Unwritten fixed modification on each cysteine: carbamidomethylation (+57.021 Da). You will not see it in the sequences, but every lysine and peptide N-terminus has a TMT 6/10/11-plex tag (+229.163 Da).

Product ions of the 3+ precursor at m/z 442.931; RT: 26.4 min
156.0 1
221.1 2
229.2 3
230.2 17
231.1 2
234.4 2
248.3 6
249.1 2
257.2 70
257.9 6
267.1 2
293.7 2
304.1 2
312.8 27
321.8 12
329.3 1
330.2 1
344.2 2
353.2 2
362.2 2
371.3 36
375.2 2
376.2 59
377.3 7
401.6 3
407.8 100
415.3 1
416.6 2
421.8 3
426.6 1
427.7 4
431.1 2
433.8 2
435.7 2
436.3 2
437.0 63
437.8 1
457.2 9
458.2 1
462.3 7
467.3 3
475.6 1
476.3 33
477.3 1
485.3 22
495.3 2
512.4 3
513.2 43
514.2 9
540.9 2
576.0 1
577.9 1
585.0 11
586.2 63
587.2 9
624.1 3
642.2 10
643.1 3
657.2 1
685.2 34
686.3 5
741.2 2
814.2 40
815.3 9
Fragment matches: y2++ (257.2); y3++ (321.8); y4++ (371.3); y1 (376.2); y1 M+1 (377.3); b5++ (407.8); precursor-H2O+++ (437.0); b2 (457.2); b2 M+1 (458.2); b6++ (476.3); y2 (513.2); y2 M+1 (514.2); b3 (586.2); b3 M+1 (587.2); y3-H2O (624.1); y3 (642.2); y3 M+1 (643.1); b4 (685.2); b4 M+1 (686.3); b5 (814.2); b5 M+1 (815.3)
Assignment: NLEVEHK
Confidence: 99%
Elemental formula: C53[13C]8H101N13[15N]2O17 | Bond coverage: 5 of 6 | Residues the ladder does not order: N1-L2

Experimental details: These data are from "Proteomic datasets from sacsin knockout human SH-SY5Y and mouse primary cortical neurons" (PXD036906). The material is from Mus musculus. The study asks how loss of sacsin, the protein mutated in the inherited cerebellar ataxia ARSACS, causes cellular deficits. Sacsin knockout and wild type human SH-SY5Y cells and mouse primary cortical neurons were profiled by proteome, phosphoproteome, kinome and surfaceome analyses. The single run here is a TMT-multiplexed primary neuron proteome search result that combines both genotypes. Cleavage enzyme: trypsin. Note that fragmentation was by CID. MS2 resolution: low (0.5 m/z tolerance).